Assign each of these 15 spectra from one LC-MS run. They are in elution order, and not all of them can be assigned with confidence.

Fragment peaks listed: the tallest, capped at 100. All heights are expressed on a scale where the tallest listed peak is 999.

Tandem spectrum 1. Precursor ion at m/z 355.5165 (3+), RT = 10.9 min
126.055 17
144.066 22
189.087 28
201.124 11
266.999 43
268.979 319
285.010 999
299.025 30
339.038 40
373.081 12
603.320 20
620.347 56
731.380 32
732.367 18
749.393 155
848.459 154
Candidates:
1. DTVESTRTR | probable, 90%
Interpreted peaks: 749.393 -> y6 | 848.459 -> y7 | 620.347 -> y5 | 731.380 -> y6-H2O | 189.087 -> a2 | 603.320 -> y5-NH3 | 732.367 -> y6-NH3

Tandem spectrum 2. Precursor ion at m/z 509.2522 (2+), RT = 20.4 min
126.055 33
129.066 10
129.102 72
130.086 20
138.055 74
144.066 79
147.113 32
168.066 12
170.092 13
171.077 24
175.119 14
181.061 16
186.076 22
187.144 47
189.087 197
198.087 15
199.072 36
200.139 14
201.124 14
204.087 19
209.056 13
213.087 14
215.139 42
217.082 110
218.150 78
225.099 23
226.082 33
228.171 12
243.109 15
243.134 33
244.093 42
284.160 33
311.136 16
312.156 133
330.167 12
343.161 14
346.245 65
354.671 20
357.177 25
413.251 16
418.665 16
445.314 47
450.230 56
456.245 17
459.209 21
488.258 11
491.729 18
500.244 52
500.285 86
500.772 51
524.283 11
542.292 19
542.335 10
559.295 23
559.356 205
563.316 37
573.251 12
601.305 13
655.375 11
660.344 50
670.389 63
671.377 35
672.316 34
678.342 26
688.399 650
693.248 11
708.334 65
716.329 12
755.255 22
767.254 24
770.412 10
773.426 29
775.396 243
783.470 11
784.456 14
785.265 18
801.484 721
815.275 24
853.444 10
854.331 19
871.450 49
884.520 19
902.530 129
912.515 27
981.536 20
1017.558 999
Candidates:
1. QNPDITSSR | probable, 90%
Interpreted peaks: 775.396 -> y7 | 450.230 -> y4 | 500.244 -> precursor-H2O++ | 563.316 -> y5 | 226.082 -> b2-NH3 | 678.342 -> y6 | 225.099 -> b2-H2O | 243.109 -> b2 | 175.119 -> y1
Likely co-fragmented peptide: DTIENVKAK, 2+, precursor 509.28. Ions: 147.113 -> y1 | 217.082 -> b2 | 218.150 -> y2 | 330.167 -> b3 | 346.245 -> y3 | 445.314 -> y4 | 459.209 -> b4 | 559.356 -> y5 | 573.251 -> b5 | 672.316 -> b6 | 688.399 -> y6 | 801.484 -> y7 | 871.450 -> b8 | 902.530 -> y8

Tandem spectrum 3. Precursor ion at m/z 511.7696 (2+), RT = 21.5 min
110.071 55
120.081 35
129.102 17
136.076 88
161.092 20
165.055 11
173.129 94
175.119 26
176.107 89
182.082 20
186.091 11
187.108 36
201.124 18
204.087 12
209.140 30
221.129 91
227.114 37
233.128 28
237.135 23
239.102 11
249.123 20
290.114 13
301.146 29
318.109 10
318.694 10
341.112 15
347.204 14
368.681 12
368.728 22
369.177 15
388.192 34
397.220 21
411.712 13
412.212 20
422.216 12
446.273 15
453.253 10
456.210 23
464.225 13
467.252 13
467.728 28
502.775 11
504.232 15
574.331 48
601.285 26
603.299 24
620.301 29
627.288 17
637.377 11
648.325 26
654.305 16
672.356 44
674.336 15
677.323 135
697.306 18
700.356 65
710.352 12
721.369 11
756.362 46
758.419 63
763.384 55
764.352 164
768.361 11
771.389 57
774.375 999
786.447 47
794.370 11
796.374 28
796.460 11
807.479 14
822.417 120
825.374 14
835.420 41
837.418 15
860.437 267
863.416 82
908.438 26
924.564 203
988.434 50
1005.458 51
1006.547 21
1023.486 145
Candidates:
1. TVTM[Oxidation]QVTAR | probable, 90%
Interpreted peaks: 822.417 -> y7 | 173.129 -> a2 | 758.419 -> y7-CH4SO | 574.331 -> y5 | 175.119 -> y1 | 201.124 -> b2 | 446.273 -> y4 | 347.204 -> y3 | 411.712 -> y7++ | 721.369 -> y6
Likely co-fragmented peptide: YPGATHHVAA, 2+, precursor 512.25. Ions: 161.092 -> y2 | 397.220 -> y4 | 627.288 -> b6 | 763.384 -> y8 | 764.352 -> b7 | 860.437 -> y9 | 863.416 -> b8

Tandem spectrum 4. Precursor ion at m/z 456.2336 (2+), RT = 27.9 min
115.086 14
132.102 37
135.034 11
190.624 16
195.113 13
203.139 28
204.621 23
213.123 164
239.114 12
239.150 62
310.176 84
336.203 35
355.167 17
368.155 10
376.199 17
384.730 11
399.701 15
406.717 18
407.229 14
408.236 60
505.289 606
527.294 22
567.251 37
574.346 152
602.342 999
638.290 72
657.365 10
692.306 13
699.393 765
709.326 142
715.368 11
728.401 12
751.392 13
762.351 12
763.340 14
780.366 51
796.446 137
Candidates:
1. THEQAAAAL | probable, 90%
Interpreted peaks: 709.326 -> b7 | 638.290 -> b6 | 780.366 -> b8 | 567.251 -> b5 | 132.102 -> y1 | 203.139 -> y2 | 355.167 -> b7++ | 763.340 -> b8-NH3 | 692.306 -> b7-NH3 | 762.351 -> b8-H2O | 239.114 -> b2 | 368.155 -> b3

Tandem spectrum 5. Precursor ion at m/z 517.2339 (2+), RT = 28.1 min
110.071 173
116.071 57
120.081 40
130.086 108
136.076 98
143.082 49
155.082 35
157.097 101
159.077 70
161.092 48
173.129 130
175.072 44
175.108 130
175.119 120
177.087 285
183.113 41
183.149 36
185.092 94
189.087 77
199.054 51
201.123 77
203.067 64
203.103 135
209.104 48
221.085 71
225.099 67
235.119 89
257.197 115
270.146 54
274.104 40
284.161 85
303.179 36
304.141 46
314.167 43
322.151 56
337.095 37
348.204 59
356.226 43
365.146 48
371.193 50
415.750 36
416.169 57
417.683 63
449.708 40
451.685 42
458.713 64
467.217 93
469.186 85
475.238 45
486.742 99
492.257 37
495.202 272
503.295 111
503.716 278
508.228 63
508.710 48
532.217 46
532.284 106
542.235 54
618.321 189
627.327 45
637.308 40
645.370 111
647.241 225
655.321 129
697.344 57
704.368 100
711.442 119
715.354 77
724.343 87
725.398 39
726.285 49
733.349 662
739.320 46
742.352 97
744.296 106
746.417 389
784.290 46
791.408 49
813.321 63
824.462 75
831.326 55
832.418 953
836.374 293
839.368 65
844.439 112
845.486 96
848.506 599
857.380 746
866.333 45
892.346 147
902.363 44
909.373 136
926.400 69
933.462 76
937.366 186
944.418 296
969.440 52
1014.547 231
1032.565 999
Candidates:
1. LPHSGYSDSA | secure, 99%
Interpreted peaks: 857.380 -> b8 | 944.418 -> b9 | 177.087 -> y2 | 110.071 -> imm H | 655.321 -> b6 | 136.076 -> imm Y | 742.352 -> b7 | 724.343 -> b7-H2O | 159.077 -> y2-H2O | 926.400 -> b9-H2O | 839.368 -> b8-H2O | 508.228 -> precursor-H2O++ | 348.204 -> b3 | 627.327 -> a6 | 902.363 -> y9-H2O | 451.685 -> y9-H2O++ | 274.104 -> y3-H2O | 637.308 -> b6-H2O | 492.257 -> b5 | 183.149 -> a2
Likely co-fragmented peptide: TTVDDSIQR, 2+, precursor 517.76. Ions: 175.119 -> y1 | 203.103 -> b2 | 303.179 -> y2 | 503.295 -> y4 | 618.321 -> y5 | 733.349 -> y6 | 832.418 -> y7 | 933.462 -> y8

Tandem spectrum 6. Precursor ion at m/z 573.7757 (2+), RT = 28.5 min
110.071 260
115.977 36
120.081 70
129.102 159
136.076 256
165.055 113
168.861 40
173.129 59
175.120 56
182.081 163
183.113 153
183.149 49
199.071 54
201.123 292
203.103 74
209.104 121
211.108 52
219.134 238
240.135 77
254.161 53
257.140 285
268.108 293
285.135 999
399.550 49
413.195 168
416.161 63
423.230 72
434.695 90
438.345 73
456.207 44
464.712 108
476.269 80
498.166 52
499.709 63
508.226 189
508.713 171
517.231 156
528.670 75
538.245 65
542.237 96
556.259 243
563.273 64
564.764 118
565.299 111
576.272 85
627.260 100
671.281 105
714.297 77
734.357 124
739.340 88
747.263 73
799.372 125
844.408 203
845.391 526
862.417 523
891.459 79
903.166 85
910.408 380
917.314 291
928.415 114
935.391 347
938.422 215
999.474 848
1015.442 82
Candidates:
1. FHQEEKESL | secure, 99%
Interpreted peaks: 285.135 -> b2 | 999.474 -> y8 | 845.391 -> y7-NH3 | 862.417 -> y7 | 910.408 -> b7-H2O | 201.123 -> y2-H2O | 257.140 -> a2 | 110.071 -> imm H | 219.134 -> y2 | 844.408 -> y7-H2O | 508.226 -> b8++ | 413.195 -> b3 | 799.372 -> b6 | 734.357 -> y6 | 564.764 -> precursor-H2O++ | 928.415 -> b7 | 464.712 -> b7++ | 671.281 -> b5 | 542.237 -> b4 | 1015.442 -> b8 | 476.269 -> y4 | 120.081 -> imm F | 499.709 -> b8-NH3++

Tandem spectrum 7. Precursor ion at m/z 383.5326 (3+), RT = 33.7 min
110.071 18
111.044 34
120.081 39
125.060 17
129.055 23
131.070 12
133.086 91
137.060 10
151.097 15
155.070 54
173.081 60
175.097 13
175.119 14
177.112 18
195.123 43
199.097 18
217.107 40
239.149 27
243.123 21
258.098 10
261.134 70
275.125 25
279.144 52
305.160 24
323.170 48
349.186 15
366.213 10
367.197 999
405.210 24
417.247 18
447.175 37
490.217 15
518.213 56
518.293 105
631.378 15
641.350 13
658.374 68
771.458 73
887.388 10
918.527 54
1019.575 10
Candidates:
1. HHDGAITERL | probable, 90%
Interpreted peaks: 518.293 -> y4 | 518.213 -> b5 | 447.175 -> b4 | 275.125 -> b2 | 417.247 -> y3 | 110.071 -> imm H | 490.217 -> a5 | 631.378 -> y5

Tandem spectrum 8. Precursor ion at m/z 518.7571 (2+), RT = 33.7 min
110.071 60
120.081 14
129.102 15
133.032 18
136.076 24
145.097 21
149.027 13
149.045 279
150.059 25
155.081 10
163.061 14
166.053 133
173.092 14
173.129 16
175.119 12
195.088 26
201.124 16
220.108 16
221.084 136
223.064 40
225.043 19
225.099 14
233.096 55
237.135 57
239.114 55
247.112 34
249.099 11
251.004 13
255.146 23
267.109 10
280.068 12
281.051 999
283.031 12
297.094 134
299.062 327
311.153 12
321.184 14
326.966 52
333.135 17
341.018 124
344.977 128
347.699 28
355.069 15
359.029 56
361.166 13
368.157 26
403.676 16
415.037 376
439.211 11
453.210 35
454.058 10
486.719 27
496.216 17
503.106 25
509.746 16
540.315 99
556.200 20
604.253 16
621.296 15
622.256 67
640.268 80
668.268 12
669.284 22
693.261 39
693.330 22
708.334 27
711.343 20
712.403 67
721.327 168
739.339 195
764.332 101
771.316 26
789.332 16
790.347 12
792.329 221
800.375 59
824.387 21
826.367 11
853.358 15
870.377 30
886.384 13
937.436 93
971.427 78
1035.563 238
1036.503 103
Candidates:
1. VHEDSSHII | probable, 90%
Interpreted peaks: 792.329 -> b7 | 1036.503 -> precursor | 764.332 -> a7 | 937.436 -> y8 | 110.071 -> imm H | 800.375 -> y7 | 237.135 -> b2 | 453.210 -> b8++
Likely co-fragmented peptide: THEQGSVMM[Oxidation], 2+, precursor 518.22. Ions: 166.053 -> y1 | 239.114 -> b2 | 297.094 -> y2 | 368.157 -> b3 | 496.216 -> b4 | 640.268 -> b6 | 739.339 -> b7 | 870.377 -> b8

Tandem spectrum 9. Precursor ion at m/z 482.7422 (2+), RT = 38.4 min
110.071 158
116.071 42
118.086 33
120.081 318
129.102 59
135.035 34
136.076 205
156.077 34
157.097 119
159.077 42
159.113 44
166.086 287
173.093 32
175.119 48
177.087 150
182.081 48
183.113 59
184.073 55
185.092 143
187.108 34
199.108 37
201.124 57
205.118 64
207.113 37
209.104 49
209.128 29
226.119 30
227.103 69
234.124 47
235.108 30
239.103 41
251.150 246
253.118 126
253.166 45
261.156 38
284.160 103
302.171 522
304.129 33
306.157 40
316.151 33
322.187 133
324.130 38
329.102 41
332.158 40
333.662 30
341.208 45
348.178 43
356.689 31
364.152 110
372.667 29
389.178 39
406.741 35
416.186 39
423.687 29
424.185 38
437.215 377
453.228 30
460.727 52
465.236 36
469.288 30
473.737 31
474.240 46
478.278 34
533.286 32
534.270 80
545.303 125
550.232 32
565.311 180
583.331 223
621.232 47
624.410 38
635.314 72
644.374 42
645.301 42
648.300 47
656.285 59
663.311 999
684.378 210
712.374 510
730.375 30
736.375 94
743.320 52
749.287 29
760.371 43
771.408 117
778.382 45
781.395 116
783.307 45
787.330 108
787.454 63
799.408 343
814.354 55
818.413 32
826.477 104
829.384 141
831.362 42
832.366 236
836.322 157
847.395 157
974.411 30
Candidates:
1. LHADPEPSV | secure, 99%
Interpreted peaks: 663.311 -> b6 | 302.171 -> y3 | 437.215 -> b4 | 251.150 -> b2 | 110.071 -> imm H | 847.395 -> b8 | 829.384 -> b8-H2O | 322.187 -> b3 | 284.160 -> y3-H2O | 534.270 -> b5 | 635.314 -> a6 | 205.118 -> y2 | 645.301 -> b6-H2O | 332.158 -> b6++ | 324.130 -> internal-HAD | 187.108 -> y2-H2O | 118.086 -> y1 | 473.737 -> precursor-H2O++

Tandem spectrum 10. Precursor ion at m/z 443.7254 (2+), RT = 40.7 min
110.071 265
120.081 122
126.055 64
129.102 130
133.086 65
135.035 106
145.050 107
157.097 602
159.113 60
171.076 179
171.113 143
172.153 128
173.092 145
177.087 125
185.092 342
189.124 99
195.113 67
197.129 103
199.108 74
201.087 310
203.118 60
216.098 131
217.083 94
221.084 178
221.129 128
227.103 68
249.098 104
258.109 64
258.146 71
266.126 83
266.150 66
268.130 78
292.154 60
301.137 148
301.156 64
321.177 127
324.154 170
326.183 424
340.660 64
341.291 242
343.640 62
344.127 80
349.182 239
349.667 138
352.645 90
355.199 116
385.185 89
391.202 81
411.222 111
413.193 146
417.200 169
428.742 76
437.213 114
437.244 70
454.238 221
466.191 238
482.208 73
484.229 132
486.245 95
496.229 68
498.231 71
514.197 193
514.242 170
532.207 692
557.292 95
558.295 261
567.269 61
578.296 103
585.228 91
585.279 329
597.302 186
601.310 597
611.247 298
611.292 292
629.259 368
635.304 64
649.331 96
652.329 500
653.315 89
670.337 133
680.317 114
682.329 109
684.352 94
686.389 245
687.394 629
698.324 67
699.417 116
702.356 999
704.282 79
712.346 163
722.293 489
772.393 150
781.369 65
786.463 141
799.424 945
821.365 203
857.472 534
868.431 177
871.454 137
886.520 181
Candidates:
1. SPTFQHAV | secure, 99%
Interpreted peaks: 702.356 -> y6 | 157.097 -> a2 | 601.310 -> y5 | 326.183 -> y3 | 185.092 -> b2 | 611.292 -> internal-PTFQH | 110.071 -> imm H | 454.238 -> y4 | 514.242 -> internal-TFQH | 413.193 -> internal-FQH | 171.113 -> y2-H2O | 349.667 -> b6++ | 484.229 -> internal-FQHA | 120.081 -> imm F | 437.213 -> y4-NH3 | 680.317 -> b6-H2O | 682.329 -> internal-PTFQHA | 189.124 -> y2 | 684.352 -> y6-H2O | 385.185 -> b7++ | 391.202 -> y7-H2O++ | 268.130 -> b3-H2O | 258.146 -> a3 | 698.324 -> b6 | 301.156 -> y5++ | 340.660 -> b6-H2O++

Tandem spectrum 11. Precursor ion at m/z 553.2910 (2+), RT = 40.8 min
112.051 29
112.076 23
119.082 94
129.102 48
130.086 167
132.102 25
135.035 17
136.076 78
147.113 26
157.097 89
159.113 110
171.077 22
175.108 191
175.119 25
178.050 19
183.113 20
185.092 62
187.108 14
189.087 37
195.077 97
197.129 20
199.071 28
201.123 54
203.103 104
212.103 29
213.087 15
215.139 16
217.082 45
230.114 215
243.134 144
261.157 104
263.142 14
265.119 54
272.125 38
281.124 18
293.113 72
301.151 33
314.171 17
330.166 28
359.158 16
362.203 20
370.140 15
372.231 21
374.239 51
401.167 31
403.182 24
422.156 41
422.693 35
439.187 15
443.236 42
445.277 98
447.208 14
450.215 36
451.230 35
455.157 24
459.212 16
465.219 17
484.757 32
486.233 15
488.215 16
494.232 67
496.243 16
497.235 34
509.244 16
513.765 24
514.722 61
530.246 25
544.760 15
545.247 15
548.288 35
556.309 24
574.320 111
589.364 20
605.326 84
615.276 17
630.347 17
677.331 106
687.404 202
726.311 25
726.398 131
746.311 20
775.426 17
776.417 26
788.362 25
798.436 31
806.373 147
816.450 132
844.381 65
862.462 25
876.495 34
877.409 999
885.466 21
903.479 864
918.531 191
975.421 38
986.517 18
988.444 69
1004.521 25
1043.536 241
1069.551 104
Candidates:
1. TTSELEAINK | secure, 99%
Interpreted peaks: 903.479 -> y8 | 687.404 -> y6 | 175.108 -> a2 | 130.086 -> y1-NH3 | 816.450 -> y7 | 574.320 -> y5 | 203.103 -> b2 | 261.157 -> y2 | 445.277 -> y4 | 185.092 -> b2-H2O | 374.239 -> y3 | 129.102 -> y1-H2O | 443.236 -> y8-H2O++ | 272.125 -> b3-H2O | 798.436 -> y7-H2O | 401.167 -> b4-H2O | 330.166 -> internal-SEL | 147.113 -> y1 | 1004.521 -> y9 | 556.309 -> y5-H2O | 885.466 -> y8-H2O | 986.517 -> y9-H2O | 314.171 -> internal-LEA | 459.212 -> internal-SELE
Likely co-fragmented peptide: TQAEEREMI, 2+, precursor 553.76. Ions: 132.102 -> y1 | 230.114 -> b2 | 263.142 -> y2 | 301.151 -> b3 | 548.288 -> y4 | 677.331 -> y5 | 806.373 -> y6 | 844.381 -> b7 | 877.409 -> y7 | 975.421 -> b8

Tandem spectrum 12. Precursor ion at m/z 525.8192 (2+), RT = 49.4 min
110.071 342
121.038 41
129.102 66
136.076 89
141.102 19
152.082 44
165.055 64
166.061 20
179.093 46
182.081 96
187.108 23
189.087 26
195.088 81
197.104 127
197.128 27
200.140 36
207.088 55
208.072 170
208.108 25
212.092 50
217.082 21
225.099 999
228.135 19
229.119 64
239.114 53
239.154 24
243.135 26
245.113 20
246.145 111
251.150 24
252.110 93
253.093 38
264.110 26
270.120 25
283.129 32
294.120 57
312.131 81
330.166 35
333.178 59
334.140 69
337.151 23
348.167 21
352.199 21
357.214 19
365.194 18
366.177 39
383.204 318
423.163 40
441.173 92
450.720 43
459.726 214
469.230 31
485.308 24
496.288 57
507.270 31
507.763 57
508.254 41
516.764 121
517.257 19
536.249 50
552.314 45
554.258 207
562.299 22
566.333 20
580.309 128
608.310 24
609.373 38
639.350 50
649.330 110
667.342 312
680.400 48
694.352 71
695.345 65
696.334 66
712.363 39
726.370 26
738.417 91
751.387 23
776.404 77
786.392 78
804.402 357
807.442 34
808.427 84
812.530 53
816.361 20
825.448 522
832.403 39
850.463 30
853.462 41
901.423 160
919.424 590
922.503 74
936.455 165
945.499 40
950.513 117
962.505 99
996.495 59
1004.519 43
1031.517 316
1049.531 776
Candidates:
1. THILTPQKL | outside chance, 35%
Interpreted peaks: 110.071 -> imm H | 812.530 -> y7 | 239.114 -> b2 | 485.308 -> y4 | 352.199 -> b3 | 566.333 -> b5
Likely co-fragmented peptide: SHSELIHNL, 2+, precursor 525.27. Ions: 225.099 -> b2 | 246.145 -> y2 | 312.131 -> b3 | 383.204 -> y3 | 441.173 -> b4 | 496.288 -> y4 | 554.258 -> b5 | 609.373 -> y5 | 667.342 -> b6 | 738.417 -> y6 | 804.402 -> b7 | 825.448 -> y7 | 962.505 -> y8

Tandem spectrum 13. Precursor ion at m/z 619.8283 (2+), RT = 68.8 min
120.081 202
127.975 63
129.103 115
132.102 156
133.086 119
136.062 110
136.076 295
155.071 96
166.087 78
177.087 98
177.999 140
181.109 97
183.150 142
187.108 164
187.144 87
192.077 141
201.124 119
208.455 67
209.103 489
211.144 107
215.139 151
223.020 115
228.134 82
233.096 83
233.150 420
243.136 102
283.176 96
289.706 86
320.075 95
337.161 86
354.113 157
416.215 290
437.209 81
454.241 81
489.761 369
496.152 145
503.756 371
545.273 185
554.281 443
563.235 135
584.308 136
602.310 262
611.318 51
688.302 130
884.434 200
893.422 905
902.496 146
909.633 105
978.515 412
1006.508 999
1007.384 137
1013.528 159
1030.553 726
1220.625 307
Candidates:
1. AHQDRIDGITI | secure, 99%
Interpreted peaks: 1006.508 -> b9 | 893.422 -> b8 | 1030.553 -> y9 | 209.103 -> b2 | 554.281 -> b10++ | 233.150 -> y2 | 978.515 -> a9 | 503.756 -> b9++ | 545.273 -> b10-H2O++ | 1013.528 -> y9-NH3 | 132.102 -> y1 | 215.139 -> y2-H2O | 902.496 -> y8 | 584.308 -> y10++ | 181.109 -> a2 | 337.161 -> b3 | 611.318 -> precursor-NH3++

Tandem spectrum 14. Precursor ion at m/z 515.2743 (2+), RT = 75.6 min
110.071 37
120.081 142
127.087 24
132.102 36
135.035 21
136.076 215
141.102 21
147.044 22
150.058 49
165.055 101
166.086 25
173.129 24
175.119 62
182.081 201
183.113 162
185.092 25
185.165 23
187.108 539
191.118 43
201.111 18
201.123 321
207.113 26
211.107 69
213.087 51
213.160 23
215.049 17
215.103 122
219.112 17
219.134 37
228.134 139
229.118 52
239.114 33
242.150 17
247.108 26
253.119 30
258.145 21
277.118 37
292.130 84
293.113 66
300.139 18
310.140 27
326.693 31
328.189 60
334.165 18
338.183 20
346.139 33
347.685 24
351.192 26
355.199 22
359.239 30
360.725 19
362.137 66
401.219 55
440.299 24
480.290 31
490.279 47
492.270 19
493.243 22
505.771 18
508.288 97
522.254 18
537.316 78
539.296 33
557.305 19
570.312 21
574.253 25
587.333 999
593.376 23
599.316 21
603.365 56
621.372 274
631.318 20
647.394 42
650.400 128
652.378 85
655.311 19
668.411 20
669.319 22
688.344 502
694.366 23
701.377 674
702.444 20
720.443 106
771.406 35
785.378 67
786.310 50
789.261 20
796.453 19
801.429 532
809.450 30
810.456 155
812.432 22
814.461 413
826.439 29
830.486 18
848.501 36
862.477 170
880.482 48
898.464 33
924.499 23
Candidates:
1. EVIGRLPDM | secure, 99%
Interpreted peaks: 801.429 -> y7 | 688.344 -> y6 | 201.123 -> a2 | 862.477 -> b8-H2O | 650.400 -> b6-H2O | 537.316 -> b5-H2O | 211.107 -> b2-H2O | 362.137 -> y3 | 401.219 -> y7++ | 229.118 -> b2 | 150.058 -> y1 | 880.482 -> b8 | 440.299 -> internal-IGRL | 631.318 -> y5 | 668.411 -> b6
Likely co-fragmented peptide: DVINPMALR, 2+, precursor 514.78. Ions: 175.119 -> y1 | 215.103 -> b2 | 328.189 -> b3 | 359.239 -> y3 | 490.279 -> y4 | 587.333 -> y5 | 701.377 -> y6 | 814.461 -> y7

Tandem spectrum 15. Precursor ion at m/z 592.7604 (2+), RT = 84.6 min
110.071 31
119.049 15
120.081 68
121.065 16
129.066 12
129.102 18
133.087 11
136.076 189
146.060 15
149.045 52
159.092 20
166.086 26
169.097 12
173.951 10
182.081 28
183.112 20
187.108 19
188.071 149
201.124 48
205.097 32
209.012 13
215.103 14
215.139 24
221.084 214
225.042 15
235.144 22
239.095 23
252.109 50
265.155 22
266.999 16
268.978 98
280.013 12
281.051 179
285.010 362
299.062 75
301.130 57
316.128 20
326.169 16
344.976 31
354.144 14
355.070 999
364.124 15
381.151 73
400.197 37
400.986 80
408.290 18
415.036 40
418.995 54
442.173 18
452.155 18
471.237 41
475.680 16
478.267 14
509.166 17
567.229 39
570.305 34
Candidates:
1. NHEWIGNEW | probable, 90%
Interpreted peaks: 381.151 -> b3 | 252.109 -> b2 | 567.229 -> b4 | 205.097 -> y1 | 110.071 -> imm H | 159.092 -> imm W | 316.128 -> y2-H2O | 364.124 -> b3-NH3

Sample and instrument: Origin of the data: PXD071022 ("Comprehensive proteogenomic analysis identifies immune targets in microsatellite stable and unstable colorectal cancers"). Biological source: Homo sapiens. No protease digestion was performed before the peptides were measured. The data come from Orbitrap Ascend.